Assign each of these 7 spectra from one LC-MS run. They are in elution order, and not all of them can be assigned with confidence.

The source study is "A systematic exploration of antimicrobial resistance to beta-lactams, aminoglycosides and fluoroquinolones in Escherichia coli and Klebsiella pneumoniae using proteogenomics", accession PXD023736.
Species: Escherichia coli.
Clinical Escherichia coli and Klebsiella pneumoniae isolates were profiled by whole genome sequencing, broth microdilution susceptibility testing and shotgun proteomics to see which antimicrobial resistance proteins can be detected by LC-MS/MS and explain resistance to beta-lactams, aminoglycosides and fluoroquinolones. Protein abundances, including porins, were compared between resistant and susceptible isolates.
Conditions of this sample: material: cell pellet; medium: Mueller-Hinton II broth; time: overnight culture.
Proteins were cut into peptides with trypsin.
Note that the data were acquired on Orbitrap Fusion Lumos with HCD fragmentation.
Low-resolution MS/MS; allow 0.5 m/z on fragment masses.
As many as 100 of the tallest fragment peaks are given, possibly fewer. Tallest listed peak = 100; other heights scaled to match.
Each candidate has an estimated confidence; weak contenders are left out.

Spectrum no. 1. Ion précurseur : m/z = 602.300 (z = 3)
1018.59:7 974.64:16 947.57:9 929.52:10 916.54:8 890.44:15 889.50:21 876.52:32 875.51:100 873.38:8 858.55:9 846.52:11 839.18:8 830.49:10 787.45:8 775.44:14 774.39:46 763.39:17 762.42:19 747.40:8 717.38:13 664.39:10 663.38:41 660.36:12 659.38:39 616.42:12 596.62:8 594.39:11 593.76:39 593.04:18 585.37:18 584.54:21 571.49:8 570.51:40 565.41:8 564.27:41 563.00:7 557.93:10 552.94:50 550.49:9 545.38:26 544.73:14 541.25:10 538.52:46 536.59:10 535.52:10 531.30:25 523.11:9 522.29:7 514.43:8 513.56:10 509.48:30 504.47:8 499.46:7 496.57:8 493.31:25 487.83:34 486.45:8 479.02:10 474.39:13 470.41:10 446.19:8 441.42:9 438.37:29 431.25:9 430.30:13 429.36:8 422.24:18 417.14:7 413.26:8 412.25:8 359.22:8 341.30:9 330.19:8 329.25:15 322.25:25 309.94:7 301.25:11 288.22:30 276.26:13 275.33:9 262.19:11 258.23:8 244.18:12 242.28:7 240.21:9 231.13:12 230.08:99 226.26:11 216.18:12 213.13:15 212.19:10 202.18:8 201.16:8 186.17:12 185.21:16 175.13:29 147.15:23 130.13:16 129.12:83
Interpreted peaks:
y1 147.15
y2 262.19
y3 422.24
y4 493.31
y5 564.27
y6 663.38
y7 762.42
y9 1018.59
y15++ 839.18
b2 244.18
b3 301.25
b4 429.36
b7 787.45
b9++ 522.29
y1-H2O 129.12
b4-NH3 412.25
b10-H2O++ 563.00
a2 216.18
y6 isotope 664.39
Possible sequences:
1) KN(+0.98)GKTQEQQVVAAC(+57.02)DK | 0.95
Backbone bonds with an ion: 12 of 15
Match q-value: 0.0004
Source protein: Transaldolase A (talA, P0A869)
Order taken from the database: T5-E7

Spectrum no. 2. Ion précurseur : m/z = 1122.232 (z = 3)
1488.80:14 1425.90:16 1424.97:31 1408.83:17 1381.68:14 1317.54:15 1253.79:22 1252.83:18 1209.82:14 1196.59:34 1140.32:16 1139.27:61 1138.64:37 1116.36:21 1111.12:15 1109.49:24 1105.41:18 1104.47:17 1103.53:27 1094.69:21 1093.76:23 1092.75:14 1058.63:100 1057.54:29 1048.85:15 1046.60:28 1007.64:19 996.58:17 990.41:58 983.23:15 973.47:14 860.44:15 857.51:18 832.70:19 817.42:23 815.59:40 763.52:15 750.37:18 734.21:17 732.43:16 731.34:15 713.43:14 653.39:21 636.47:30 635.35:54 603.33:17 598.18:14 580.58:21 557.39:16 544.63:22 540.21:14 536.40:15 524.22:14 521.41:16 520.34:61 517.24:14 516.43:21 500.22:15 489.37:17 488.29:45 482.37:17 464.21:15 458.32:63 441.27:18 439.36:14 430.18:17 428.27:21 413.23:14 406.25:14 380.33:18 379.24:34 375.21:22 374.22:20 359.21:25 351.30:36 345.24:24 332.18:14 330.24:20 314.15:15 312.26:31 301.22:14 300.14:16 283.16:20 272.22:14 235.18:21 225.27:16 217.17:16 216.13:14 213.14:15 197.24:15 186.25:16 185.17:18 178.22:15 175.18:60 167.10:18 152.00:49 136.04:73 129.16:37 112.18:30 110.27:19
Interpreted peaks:
y1 175.18
y4 520.34
y5 635.35
y6 750.37
y14++ 815.59
y17++ 990.41
y18++ 1046.60
y20++ 1138.64
y21++ 1196.59
y22++ 1252.83
y23++ 1317.54
y24++ 1381.68
y25++ 1424.97
b2 185.17
b4 379.24
b5 516.43
b6 603.33
b7 731.34
b8 860.44
b9 973.47
b11++ 580.58
y6-H2O 732.43
b2-H2O 167.10
imm H 110.27
imm Y 136.04
y4 isotope 521.41
Possible sequences:
1) IAGHHSQEIDAILGYEYGPVAVHRDDMITR as its M+1 isotope | 0.99
Backbone bonds with an ion: 16 of 29
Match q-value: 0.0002
Source protein: Glutamate 5-kinase (proB, P0A7B7)
Order taken from the database: I1-A2, G3-H4, G14-E16, Y17-R24, M27-T29

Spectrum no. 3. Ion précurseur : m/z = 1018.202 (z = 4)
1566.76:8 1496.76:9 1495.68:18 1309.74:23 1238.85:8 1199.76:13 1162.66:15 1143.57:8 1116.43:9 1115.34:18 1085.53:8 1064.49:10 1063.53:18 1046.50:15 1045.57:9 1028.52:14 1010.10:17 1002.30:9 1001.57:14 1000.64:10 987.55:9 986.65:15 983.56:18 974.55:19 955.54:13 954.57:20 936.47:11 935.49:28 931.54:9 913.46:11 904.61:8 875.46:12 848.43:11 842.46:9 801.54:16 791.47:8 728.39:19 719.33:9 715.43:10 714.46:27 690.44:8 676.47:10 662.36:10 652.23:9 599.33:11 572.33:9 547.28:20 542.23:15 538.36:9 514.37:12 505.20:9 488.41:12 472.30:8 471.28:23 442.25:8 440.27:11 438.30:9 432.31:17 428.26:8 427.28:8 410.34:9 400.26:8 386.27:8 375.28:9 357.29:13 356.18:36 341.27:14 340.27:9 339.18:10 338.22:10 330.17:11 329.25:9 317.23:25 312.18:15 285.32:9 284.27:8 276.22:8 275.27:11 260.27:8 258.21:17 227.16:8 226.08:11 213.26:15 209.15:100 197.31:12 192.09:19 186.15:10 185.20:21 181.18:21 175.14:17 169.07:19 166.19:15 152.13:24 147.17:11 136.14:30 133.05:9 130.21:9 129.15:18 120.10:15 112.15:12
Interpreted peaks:
y1 147.17
y3 375.28
y4 488.41
y6 714.46
y7 801.54
y9 986.65
y10 1085.53
y19++ 1002.30
b2 213.26
b3 341.27
b9 931.54
y1-H2O 129.15
y4-NH3 471.28
y5-H2O 599.33
b9-H2O 913.46
a2 185.20
imm F 120.10
y4-NH3 isotope 472.30
y6 isotope 715.43
y9 isotope 987.55
Possible sequences:
1) LVQEAGADM(+15.99)IEC(+57.02)NFSC(+57.02)PQMTSHAMGSDVGQSPELVEK as its M+1 isotope | 0.50
2) LVQEAGADMIEC(+57.02)NFSC(+57.02)PQM(+15.99)TSHAMGSDVGQSPELVEK as its M+1 isotope | 0.30
3) LVQEAGADM(+15.99)IEC(+57.02)NFSC(+57.02)PQ(+0.98)MTSHAMGSDVGQSPELVEK | 0.05
Source protein: NAD-dependent dihydropyrimidine dehydrogenase subunit PreA (preA, Q8X643)

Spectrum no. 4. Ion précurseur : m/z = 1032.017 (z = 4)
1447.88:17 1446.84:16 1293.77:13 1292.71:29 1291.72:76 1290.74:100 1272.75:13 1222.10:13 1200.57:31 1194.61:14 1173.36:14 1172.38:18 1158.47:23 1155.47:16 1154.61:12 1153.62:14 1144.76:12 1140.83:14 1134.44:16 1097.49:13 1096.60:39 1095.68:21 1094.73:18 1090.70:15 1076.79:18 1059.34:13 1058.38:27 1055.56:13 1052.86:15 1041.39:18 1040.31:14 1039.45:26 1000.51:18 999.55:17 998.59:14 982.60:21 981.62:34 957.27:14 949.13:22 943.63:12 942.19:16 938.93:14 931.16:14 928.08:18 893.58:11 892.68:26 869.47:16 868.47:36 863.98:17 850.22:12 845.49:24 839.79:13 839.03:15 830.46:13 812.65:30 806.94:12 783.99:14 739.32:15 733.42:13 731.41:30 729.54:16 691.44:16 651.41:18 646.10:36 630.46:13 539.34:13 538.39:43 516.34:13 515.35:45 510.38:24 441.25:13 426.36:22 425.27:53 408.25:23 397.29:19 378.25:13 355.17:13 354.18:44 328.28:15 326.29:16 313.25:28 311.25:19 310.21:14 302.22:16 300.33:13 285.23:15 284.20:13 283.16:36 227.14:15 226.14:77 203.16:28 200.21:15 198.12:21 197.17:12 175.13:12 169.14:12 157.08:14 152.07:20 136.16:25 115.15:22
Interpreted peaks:
y3 378.25
y4 515.35
y5 630.46
y6 731.41
y7 868.47
y8 981.62
y11 1290.74
y11++ 646.10
y13 1446.84
y20++ 1172.38
b2 203.16
b3 302.22
y11-H2O 1272.75
a2 175.13
y2-H2O or b4++ 200.21
y9 or y19-H2O++ 1094.73
imm Y 136.16
y4 isotope 516.34
y7 isotope 869.47
y8 isotope 982.60
y11 isotope 1291.72
y13 isotope 1447.88
Possible sequences:
1) SDVPQGAAILGAISGAHHVHQMAEHYGVPVILHTDHC(+57.02)AK as its M+1 isotope | 0.85
Backbone bonds with an ion: 11 of 38
Source protein: Fructose-bisphosphate aldolase class 2 (fbaA, P0AB72)
Order taken from the database: S1-D2, P4-V19, H20-Y26, G27-V28, P29-I31, C37-K39

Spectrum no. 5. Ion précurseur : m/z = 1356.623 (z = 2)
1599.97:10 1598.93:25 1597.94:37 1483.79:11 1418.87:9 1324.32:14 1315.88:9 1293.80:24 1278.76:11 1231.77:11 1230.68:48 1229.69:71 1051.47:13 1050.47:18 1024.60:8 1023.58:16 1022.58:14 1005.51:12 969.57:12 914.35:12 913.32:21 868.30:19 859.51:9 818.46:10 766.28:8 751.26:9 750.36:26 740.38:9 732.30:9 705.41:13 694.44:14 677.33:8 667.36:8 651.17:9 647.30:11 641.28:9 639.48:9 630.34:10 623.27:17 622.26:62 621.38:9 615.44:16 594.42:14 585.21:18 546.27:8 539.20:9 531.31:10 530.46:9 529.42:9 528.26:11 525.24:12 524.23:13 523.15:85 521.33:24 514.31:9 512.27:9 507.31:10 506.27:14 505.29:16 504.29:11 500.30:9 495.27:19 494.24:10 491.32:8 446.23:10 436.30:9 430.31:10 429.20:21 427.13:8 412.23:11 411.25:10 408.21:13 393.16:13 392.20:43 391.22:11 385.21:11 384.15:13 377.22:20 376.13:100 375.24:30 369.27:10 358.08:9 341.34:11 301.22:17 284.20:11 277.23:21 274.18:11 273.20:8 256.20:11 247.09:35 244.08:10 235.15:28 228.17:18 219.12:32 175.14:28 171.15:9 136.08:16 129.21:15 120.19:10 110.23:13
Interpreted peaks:
y1 175.14
y3 392.20
y4 521.33
y12++ 647.30
b2 247.09
b3 376.13
b4 523.15
b6 750.36
b7 913.32
b8 1050.47
b3-H2O 358.08
b6-H2O 732.30
a2 219.12
a4 495.27
y5 or b5 622.26
imm H 110.23
imm F 120.19
imm Y 136.08
b3 isotope 377.22
y3 isotope 393.16
b4 isotope 524.23
b7 isotope 914.35
b8 isotope 1051.47
Possible sequences:
1) DMEFVQYHPTGLPGSGILM(+15.99)TEGC(+57.02)R as its M+1 isotope | 0.98
Backbone bonds with an ion: 10 of 23
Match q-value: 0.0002
Source protein: Fumarate reductase flavoprotein subunit (frdA, P00363)
Order taken from the database: D1-M2, V5-Q6, P9-L12, P13-T20, G22-C23

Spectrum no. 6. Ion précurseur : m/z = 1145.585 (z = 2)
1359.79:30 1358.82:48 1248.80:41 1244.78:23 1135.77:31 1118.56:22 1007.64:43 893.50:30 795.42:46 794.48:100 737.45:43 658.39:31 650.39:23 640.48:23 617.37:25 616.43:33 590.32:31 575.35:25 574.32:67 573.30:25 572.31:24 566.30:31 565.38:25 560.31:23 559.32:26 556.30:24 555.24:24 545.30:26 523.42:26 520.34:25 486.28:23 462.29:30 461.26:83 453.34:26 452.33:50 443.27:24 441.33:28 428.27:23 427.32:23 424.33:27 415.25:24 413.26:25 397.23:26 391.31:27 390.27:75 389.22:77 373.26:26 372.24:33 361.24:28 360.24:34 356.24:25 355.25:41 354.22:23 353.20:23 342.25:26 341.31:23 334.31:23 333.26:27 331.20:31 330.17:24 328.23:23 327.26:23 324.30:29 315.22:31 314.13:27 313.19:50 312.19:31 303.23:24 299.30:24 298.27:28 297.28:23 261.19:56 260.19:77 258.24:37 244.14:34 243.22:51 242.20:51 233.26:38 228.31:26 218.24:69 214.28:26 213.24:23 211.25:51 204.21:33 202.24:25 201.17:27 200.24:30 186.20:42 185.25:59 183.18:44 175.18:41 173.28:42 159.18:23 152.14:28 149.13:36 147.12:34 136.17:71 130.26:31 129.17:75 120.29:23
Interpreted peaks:
y1 147.12
y2 218.24
y3 333.26
y4 390.27
y5 461.26
y6 574.32
y7 737.45
y8 794.48
y9 893.50
y10 1007.64
y11 1135.77
y12 1248.80
b2 260.19
b3 389.22
b5 590.32
y1-H2O 129.17
y2-H2O 200.24
y5-H2O 443.27
b2-H2O 242.20
b4-NH3 486.28
b5-H2O 572.31
b5-NH3 573.30
b3-NH3 or y4-H2O 372.24
imm Y 136.17
y4 isotope 391.31
y5 isotope 462.29
y6 isotope 575.35
y8 isotope 795.42
Possible sequences:
1) MQENSPLLQLQNVGYLAGDAK as its M+1 isotope | 0.99
Backbone bonds with an ion: 15 of 20
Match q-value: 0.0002
Source protein: Probable iron export ATP-binding protein FetA (fetA, P77279)
Order taken from the database: M1-Q2, N4-S5, P6-Q9

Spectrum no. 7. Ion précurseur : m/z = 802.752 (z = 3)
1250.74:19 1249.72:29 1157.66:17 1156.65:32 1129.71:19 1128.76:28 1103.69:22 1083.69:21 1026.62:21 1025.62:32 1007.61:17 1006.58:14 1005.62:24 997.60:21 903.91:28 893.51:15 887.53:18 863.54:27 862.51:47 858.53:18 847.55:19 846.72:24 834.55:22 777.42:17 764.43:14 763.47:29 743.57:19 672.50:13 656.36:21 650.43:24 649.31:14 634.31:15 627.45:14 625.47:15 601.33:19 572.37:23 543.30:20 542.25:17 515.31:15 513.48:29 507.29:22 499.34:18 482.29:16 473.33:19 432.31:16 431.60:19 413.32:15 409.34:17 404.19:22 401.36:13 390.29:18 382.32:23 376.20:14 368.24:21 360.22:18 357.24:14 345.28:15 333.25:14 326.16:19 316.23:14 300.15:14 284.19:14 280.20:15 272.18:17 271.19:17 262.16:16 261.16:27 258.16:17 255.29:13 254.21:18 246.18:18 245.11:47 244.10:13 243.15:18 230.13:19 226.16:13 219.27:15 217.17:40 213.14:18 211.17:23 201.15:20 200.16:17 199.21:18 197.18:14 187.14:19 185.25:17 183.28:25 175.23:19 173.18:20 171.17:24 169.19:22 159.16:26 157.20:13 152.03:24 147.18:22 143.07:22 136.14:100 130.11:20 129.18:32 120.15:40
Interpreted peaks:
y1 147.18
y2 261.16
y3 360.22
y4 473.33
y5 601.33
y6 672.50
y7 743.57
y8 858.53
y9 1005.62
y11 1249.72
y11++ 625.47
b2 271.19
b3 368.24
b6 650.43
b7 763.47
b7++ 382.32
b8 862.51
b9 1025.62
b9++ 513.48
b10 1156.65
b11++ 627.45
y1-H2O 129.18
b2-NH3 254.21
b9-H2O 1007.61
a8 834.55
a9 997.60
imm F 120.15
imm Y 136.14
b7 isotope 764.43
b8 isotope 863.54
y9 isotope 1006.58
b9 isotope 1026.62
b10 isotope 1157.66
y11 isotope 1250.74
Possible sequences:
1) NRPPQGLVYMPFFDAAQLVNK as its M+1 isotope | 0.98
Backbone bonds with an ion: 17 of 20
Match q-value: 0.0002
Source protein: Periplasmic nitrate reductase (napA, Q8XE47)
Order taken from the database: N1-R2, P4-G6